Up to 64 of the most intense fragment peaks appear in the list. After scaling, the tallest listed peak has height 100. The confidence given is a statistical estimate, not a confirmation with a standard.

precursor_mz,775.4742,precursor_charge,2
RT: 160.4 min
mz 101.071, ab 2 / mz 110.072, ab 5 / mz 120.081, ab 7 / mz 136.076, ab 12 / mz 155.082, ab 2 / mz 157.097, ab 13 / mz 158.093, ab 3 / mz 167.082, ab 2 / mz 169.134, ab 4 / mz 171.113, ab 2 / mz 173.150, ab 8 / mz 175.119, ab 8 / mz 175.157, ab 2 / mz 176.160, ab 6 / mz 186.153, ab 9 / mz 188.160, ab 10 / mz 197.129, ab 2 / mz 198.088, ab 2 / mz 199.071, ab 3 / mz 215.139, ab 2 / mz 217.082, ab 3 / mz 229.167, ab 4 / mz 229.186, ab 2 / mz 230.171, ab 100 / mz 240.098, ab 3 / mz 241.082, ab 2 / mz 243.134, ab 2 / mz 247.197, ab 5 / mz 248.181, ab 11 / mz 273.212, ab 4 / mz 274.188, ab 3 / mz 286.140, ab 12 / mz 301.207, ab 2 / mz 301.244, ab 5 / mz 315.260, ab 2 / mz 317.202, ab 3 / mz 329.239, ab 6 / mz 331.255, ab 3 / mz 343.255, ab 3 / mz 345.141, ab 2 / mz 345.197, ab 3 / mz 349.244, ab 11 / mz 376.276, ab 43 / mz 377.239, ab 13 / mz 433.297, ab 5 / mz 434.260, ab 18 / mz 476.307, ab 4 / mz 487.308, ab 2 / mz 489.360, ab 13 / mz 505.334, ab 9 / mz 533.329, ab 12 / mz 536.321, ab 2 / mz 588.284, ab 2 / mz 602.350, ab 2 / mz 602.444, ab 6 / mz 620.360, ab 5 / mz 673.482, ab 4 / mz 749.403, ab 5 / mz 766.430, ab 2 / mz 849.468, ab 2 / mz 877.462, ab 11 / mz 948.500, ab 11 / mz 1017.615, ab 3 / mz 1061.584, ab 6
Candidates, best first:
* (tmt)-FGVSEQALIK(tmt): near certain
PTMs: a TMT 6/10/11-plex tag on the N-terminus and a TMT 6/10/11-plex tag on K10; Mass error: +3.7 ppm; Intensity explained: 60%; Protein: 15-cis-phytoene synthase (EHUX00137_LOCUS46159, A0A7S3X5S9); Residues: 312-321; Protein's organism: Emiliania huxleyi; Order taken from the database: none
Peak labels:
mz 101.071, ab 2, ion Imm-Q / mz 110.072, ab 5, ion unknown / mz 120.081, ab 7, ion Imm-F / mz 136.076, ab 12, ion unknown / mz 155.082, ab 2, ion unknown / mz 157.097, ab 13, ion unknown / mz 158.093, ab 3, ion unknown / mz 167.082, ab 2, ion unknown / mz 169.134, ab 4, ion unknown / mz 171.113, ab 2, ion unknown / mz 173.150, ab 8, ion unknown / mz 175.119, ab 8, ion unknown / mz 175.157, ab 2, ion unknown / mz 176.160, ab 6, ion unknown / mz 186.153, ab 9, ion unknown / mz 188.160, ab 10, ion unknown / mz 197.129, ab 2, ion unknown / mz 198.088, ab 2, ion unknown / mz 199.071, ab 3, ion unknown / mz 215.139, ab 2, ion unknown / mz 217.082, ab 3, ion unknown / mz 229.167, ab 4, ion unknown / mz 229.186, ab 2, ion unknown / mz 230.171, ab 100, ion whole tag / mz 240.098, ab 3, ion unknown / mz 241.082, ab 2, ion unknown / mz 243.134, ab 2, ion unknown / mz 247.197, ab 5, ion unknown / mz 248.181, ab 11, ion unknown / mz 273.212, ab 4, ion unknown / mz 274.188, ab 3, ion unknown / mz 286.140, ab 12, ion unknown / mz 301.207, ab 2, ion unknown / mz 301.244, ab 5, ion unknown / mz 315.260, ab 2, ion unknown / mz 317.202, ab 3, ion unknown / mz 329.239, ab 6, ion unknown / mz 331.255, ab 3, ion unknown / mz 343.255, ab 3, ion unknown / mz 345.141, ab 2, ion int SEQ / mz 345.197, ab 3, ion unknown / mz 349.244, ab 11, ion a1 / mz 376.276, ab 43, ion y1 / mz 377.239, ab 13, ion b1 / mz 433.297, ab 5, ion unknown / mz 434.260, ab 18, ion b2 / mz 476.307, ab 4, ion unknown / mz 487.308, ab 2, ion unknown / mz 489.360, ab 13, ion y2 / mz 505.334, ab 9, ion a3 / mz 533.329, ab 12, ion b3 / mz 536.321, ab 2, ion unknown / mz 588.284, ab 2, ion unknown / mz 602.350, ab 2, ion b4-H2O / mz 602.444, ab 6, ion y3 / mz 620.360, ab 5, ion b4 / mz 673.482, ab 4, ion y4 / mz 749.403, ab 5, ion b5 / mz 766.430, ab 2, ion unknown / mz 849.468, ab 2, ion a6 / mz 877.462, ab 11, ion b6 / mz 948.500, ab 11, ion b7 / mz 1017.615, ab 3, ion y7 / mz 1061.584, ab 6, ion b8

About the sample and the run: The sample was taken from Emiliania huxleyi. The digestion used trypsin. The peptide ions were fragmented by HCD; the mass spectrometer was Q Exactive HF.